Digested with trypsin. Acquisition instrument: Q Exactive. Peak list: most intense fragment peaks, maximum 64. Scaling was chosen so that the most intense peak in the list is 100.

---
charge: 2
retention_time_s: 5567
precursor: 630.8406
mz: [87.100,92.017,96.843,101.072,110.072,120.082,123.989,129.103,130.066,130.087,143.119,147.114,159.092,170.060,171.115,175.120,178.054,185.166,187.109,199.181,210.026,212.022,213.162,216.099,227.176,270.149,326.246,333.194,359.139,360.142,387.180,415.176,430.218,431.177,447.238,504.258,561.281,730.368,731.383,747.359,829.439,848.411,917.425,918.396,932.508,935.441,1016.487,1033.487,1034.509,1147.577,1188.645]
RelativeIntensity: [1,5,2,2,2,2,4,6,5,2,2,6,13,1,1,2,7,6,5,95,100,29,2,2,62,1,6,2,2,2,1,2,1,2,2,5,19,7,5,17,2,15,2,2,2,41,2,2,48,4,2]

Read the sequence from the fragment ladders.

Taking the precursor at m/z 630.8406 with its charge of 2+, we get a neutral mass of 1259.667 Da.

y ions: C-terminus first, starting mass water plus a proton (19.018):
y1 147.114: +128.096 = K
y2 333.194: +186.080 = W
y3 447.238: +114.044 = N
y4 504.258: +57.020 = G
y5 561.281: +57.023 = G
y6 747.359: +186.078 = W
y7 848.411: +101.052 = T
y8 935.441: +87.030 = S
y9 1034.509: +99.068 = V
Final y -> MH+: 226.16 = possibly L/I + L/I

b ions read from the N-terminal end; the starting point is a proton (1.007):
b2 227.176: +226.169 = possibly L/I + L/I
b3 326.246: +99.070 = V

Together the steps give <226.169>VSTWGGNWK, with each open stretch written as its mass.

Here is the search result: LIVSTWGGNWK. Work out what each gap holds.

LI accounts for the 226.169 gap (calc. 226.168).
Its calculated mass is 1259.666 Da, and the precursor gives 1259.667.

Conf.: 0.99
Peaks accounted for:
- 129.103: y1-H2O
- 130.087: y1-NH3
- 147.114: y1
- 159.092: immonium W
- 185.166: int(IV-CO)
- 187.109: int(VS)
- 199.181: a2
- 213.162: int(IV)
- 227.176: b2
- 326.246: b3
- 333.194: y2
- 415.176: int(WGGN)
- 447.238: y3
- 504.258: y4
- 561.281: y5
- 747.359: y6
- 848.411: y7
- 917.425: y8-H2O
- 935.441: y8
- 1034.509: y9